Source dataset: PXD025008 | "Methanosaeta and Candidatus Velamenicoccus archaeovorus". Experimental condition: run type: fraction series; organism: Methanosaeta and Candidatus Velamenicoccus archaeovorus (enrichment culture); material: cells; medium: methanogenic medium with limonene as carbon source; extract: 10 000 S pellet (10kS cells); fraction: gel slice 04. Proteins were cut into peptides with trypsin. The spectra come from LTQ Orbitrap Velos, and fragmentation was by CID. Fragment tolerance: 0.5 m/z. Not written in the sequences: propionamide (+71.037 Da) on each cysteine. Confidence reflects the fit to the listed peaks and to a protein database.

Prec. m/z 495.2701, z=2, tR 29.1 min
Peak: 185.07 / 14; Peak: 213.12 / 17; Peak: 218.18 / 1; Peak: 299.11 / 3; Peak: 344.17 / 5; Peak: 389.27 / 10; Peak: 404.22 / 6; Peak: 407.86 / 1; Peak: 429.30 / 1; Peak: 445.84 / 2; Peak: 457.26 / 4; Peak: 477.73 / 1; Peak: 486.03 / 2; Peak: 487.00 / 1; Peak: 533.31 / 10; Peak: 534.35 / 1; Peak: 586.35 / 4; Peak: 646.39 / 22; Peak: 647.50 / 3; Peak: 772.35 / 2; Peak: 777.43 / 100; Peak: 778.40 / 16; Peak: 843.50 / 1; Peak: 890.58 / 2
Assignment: VIMIEGEAK 0.99
Modifications: none | Calculated mass: 988.5263 Da | Mass error: -0.7 ppm | Matched intensity: 94% | Bonds covered: 7 of 8 | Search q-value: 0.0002 | Measured neutral mass: 988.526 Da
Peaks accounted for: 777.43 (y7) | 646.39 (y6) | 213.12 (b2) | 778.40 (y7 isotope) | 185.07 (a2) | 389.27 (y7++) | 533.31 (y5) | 404.22 (y4) | 344.17 (b3) | 457.26 (b4) | 586.35 (b5) | 647.50 (y6 isotope) | 445.84 (y8++) | 534.35 (y5 isotope) | 843.50 (b8) | 218.18 (y2)